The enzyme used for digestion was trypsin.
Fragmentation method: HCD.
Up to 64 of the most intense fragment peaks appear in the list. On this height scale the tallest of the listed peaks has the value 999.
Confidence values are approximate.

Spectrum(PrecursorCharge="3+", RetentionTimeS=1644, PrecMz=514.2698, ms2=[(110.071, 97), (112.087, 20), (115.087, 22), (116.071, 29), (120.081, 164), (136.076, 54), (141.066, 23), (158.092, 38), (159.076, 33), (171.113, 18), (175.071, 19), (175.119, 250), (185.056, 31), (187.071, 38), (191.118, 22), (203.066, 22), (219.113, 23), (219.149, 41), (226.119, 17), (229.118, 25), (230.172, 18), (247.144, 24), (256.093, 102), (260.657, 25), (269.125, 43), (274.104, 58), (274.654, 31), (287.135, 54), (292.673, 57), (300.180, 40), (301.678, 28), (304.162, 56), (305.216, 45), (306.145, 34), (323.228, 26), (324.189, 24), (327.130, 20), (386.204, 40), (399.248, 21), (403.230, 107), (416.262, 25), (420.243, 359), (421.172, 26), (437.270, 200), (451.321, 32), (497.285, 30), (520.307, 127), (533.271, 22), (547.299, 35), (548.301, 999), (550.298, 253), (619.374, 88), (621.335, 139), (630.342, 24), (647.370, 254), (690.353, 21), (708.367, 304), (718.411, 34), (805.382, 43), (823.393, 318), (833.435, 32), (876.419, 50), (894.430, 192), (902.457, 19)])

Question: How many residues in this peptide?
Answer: Number of residues: 11.

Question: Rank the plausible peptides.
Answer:
* [TMTpro]-DQVAN[Deamidated]SAFVER | 0.99

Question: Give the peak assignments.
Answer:
ion	m/z
immonium R-NH3	112.09
immonium F	120.08
internal-SA-H2O	141.07
y1-NH3	158.09
internal-SA	159.08
internal-VA	171.11
internal-N[Deamidated]S-CO	175.07
y1	175.12
internal-N[Deamidated]S-H2O	185.06
internal-AN[Deamidated]	187.07
internal-AF-CO	191.12
internal-N[Deamidated]S	203.07
internal-AF	219.11
internal-FV-CO	219.15
internal-VE	229.12
internal-FV	247.14
internal-AN[Deamidated]S-H2O	256.09
internal-AN[Deamidated]S	274.10
y2-NH3	287.14
y2	304.16
intact tag	305.22
internal-SAF	306.15
y3-NH3	386.20
y3	403.23
b1	420.24
internal-N[Deamidated]SAF	421.17
a2	520.31
y4-NH3	533.27
b2	548.30
y4	550.30
a3	619.37
y5	621.34
b3-NH3	630.34
b3	647.37
y6-H2O	690.35
y6	708.37
b4	718.41
y7-H2O	805.38
y7	823.39
b5	833.44
y8-H2O	876.42
y8	894.43
b6-H2O	902.46